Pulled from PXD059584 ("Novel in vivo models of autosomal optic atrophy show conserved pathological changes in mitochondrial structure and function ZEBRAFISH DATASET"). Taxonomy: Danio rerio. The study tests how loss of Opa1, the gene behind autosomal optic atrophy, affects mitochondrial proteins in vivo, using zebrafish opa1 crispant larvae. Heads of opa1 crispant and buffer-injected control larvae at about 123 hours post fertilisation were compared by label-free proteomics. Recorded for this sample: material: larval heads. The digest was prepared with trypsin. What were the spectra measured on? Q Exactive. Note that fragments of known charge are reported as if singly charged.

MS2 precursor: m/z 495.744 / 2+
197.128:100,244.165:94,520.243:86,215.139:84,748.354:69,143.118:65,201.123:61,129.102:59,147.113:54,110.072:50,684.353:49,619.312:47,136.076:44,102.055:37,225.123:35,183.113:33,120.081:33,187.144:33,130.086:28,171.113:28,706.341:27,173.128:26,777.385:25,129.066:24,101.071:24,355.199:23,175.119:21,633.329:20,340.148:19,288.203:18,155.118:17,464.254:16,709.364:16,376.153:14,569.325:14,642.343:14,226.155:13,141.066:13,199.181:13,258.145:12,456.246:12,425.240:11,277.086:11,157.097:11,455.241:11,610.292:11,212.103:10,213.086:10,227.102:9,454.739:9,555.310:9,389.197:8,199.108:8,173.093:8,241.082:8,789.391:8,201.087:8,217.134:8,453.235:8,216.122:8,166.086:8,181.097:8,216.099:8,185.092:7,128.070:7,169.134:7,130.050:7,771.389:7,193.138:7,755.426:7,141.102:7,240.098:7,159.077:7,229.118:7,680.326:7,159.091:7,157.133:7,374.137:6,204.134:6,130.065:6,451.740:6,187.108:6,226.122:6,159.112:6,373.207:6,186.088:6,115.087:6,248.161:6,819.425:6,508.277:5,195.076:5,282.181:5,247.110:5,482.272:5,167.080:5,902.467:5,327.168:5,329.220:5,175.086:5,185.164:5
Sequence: ELDIM[Oxidation]EPK
Probability correct: 99%
Calculated monoisotopic mass: 989.4739 Da | Share of listed intensity explained: 39% | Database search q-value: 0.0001 | Source protein: 26S proteasome non-ATPase regulatory subunit 2 (psmd2, Q6PHK7) | Position in protein: 326-333 | Organism: Danio rerio
Matched peaks: 102.055 a1 | 129.102 y1-H2O | 130.086 y1-NH3 | 147.113 y1 | 215.139 a2 | 225.123 b2-H2O | 226.155 y2-H2O | 244.165 y2 | 340.148 b3-H2O | 355.199 y3-H2O | 373.207 y3 | 374.137 int. M[Oxidation]EP | 376.153 int. DIM[Oxidation] | 453.235 b4-H2O | 456.246 y4-CH4SO | 520.243 y4 | 569.325 y5-CH4SO | 633.329 y5 | 684.353 y6-CH4SO | 748.354 y6